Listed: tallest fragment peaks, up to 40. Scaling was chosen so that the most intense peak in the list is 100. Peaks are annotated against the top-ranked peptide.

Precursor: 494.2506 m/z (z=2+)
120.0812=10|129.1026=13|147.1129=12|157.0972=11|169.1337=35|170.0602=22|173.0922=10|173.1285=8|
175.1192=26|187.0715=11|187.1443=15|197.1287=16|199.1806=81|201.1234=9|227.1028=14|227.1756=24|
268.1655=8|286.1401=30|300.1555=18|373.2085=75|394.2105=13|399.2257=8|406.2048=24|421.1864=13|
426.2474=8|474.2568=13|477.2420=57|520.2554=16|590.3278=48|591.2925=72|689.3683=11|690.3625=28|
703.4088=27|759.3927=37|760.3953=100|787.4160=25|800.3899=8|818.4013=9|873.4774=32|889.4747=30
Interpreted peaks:
* 591.2925 = y5
* 690.3625 = y6
* 175.1192 = y1
* 787.4160 = y7
* 520.2554 = y4
* 394.2105 = y7^2
* 421.1864 = y3
* 173.0922 = a2
Proposed sequence: EAPVAVMDR
Certainty: 99%
PTMs: none
Mass error: +1.1 ppm
Backbone bonds with an ion: 6 of 8
Order not shown by the fragments: E1-A2, M7-D8
Probable co-eluting peptide: VGELLAGSSR (2+), giving b2 157.0972, b3 286.1401, b4 399.2257, y4 406.2048, y5 477.2420, y6 590.3278, y7 703.4088, y9 889.4747

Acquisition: The origin of the sample is Moorella thermoacetica ATCC 39073. Conditions of this sample: strain: ATCC 39073. Proteolysis: trypsin. Instrument: Orbitrap Fusion Lumos (fragmentation by HCD).